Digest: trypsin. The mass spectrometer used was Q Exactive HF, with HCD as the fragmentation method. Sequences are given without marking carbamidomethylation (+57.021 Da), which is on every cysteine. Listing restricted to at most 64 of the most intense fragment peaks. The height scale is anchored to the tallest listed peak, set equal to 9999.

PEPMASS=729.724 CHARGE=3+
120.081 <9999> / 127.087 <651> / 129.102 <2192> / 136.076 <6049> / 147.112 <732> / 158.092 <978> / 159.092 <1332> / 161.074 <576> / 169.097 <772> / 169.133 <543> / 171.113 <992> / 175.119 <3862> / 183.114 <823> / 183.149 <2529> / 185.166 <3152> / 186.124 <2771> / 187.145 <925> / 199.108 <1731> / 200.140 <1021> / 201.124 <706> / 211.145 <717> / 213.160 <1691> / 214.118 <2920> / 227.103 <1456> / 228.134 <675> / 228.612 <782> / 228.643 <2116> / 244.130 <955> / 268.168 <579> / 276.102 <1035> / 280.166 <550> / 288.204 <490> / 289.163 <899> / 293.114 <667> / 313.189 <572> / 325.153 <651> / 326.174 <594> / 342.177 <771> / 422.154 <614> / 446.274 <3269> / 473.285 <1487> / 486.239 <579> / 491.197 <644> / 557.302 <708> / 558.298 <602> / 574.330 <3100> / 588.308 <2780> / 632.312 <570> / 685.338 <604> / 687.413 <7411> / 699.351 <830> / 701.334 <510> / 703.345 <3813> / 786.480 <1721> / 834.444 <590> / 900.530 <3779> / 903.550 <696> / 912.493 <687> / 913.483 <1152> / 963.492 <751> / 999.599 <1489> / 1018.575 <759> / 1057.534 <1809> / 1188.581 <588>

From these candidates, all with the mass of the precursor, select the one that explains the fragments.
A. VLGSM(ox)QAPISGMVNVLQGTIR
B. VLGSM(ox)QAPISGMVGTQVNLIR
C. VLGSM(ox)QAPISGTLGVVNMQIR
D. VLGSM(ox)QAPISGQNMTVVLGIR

A, that is, VLGSM(ox)QAPISGMVNVLQGTIR. Matched b and y ions by option: 14 for A, 10 for B, 7 for C and 7 for D.

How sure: high
Matched peaks:
  687.41 y6+
  175.12 y1+
  703.35 b7+
  900.53 y8+
  446.27 y4+
  185.17 a2+
  574.33 y5+
  214.12 internal VN
  186.12 y3-H2O++
  183.15 internal PI-CO
  1057.53 b11+
  786.48 y7+
  213.16 b2+
  999.60 y9+
  913.48 b9+
  276.10 internal M(ox)Q
  171.11 internal LG
  158.09 y1-NH3+
  183.11 internal IS-H2O
  169.10 internal AP
  211.15 internal PI
  557.30 y5-NH3+
  201.12 internal IS
  685.34 b7-H2O+
  1188.58 b12+
  486.24 b5-H2O+
  313.19 internal VNV
  632.31 b6+
  288.20 y2+